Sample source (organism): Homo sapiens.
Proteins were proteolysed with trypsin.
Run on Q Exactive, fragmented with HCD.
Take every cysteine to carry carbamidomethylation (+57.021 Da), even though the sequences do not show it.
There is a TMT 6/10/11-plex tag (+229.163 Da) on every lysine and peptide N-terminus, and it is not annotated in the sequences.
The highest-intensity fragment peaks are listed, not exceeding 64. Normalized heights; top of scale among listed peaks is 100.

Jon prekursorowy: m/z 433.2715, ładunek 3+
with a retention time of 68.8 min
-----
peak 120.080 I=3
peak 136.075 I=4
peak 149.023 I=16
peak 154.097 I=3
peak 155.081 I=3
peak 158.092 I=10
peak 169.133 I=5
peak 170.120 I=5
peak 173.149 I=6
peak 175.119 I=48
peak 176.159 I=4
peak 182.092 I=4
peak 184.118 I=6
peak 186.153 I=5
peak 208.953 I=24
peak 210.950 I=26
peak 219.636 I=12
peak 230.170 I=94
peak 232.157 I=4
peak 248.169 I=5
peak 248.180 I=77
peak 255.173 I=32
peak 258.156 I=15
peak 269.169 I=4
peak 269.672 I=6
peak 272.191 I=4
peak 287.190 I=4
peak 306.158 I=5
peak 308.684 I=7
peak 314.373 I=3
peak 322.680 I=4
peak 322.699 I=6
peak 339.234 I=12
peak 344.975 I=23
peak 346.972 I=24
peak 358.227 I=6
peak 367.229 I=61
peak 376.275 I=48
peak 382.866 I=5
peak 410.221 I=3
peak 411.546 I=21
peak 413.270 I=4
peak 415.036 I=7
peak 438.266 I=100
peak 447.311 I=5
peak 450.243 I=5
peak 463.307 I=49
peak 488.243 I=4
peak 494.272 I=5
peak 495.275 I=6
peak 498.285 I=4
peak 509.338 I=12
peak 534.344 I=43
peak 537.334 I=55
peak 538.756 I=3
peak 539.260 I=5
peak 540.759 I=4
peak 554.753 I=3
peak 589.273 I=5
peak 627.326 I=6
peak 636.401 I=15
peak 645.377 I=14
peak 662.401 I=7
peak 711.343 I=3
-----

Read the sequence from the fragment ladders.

At charge 3+, a precursor m/z of 433.2715 gives a neutral mass of 1296.793 Da.

y series (read from the C-terminus; start 19.018, water plus a proton):
y1 376.275: +357.257 = K(+229.16)
y2 463.307: +87.032 = S
y3 534.344: +71.037 = A
y4 662.401: +128.057 = Q
Step from the final y ion to the whole peptide (MH+): 635.40 = a gap (residues unknown)

The b-ion series, read from the N-terminus, with a start of 1.007 (one proton):
b1 367.229: +366.222 = H with the terminal +229.16
b2 438.266: +71.037 = A
b3 537.334: +99.068 = V
b4 636.401: +99.067 = V

The peptide HAVVQASK is the match, with a theoretical mass of 1296.792 Da.

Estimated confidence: firm
Marked peaks:
| m/z | ion |
|---|---|
| 438.266 | b2+ |
| 230.170 | tag ion |
| 367.229 | b1+ |
| 537.334 | b3+ |
| 463.307 | y2+ |
| 376.275 | y1+ |
| 534.344 | y3+ |
| 636.401 | b4+ |
| 645.377 | y4-NH3+ |
| 219.636 | b2++ |
| 339.234 | a1+ |
| 509.338 | a3+ |
| 662.401 | y4+ |
| 322.699 | y4-H2O++ |
| 184.118 | b1++ |
| 269.169 | b3++ |
| 232.157 | y2++ |